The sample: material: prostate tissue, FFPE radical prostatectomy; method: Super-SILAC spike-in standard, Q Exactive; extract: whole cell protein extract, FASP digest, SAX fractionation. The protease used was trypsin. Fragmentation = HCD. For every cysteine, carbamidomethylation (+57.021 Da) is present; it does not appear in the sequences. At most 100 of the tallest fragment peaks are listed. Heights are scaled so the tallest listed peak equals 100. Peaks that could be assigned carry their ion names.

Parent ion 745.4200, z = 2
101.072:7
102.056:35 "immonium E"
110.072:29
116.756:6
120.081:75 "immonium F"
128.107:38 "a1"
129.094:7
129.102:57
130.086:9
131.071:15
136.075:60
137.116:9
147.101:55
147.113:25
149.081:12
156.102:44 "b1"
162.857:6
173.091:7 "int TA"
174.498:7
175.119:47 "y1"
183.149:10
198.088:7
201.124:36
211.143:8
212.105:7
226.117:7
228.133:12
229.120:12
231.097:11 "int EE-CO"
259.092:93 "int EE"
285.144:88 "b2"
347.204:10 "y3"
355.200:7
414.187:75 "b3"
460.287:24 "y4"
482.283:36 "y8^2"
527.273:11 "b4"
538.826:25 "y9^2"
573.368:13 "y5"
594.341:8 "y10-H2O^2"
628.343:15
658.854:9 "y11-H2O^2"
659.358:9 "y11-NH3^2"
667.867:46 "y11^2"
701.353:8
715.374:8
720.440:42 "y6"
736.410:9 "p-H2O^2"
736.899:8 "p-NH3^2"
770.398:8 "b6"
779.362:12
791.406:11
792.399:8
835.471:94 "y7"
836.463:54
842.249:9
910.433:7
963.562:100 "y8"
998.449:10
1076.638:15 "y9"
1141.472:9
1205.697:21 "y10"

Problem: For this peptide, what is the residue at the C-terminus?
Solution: Arginine, written R.

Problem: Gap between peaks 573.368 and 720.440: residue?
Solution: The peaks are 147.072 apart, matching phenylalanine (F) with residue mass 147.068.

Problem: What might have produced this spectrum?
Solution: (+42.01)-IEEIKDFLLTAR (0.99)

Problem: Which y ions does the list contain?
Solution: y1, y3, y4, y5, y6, y7, y8, y9, y10 and y11.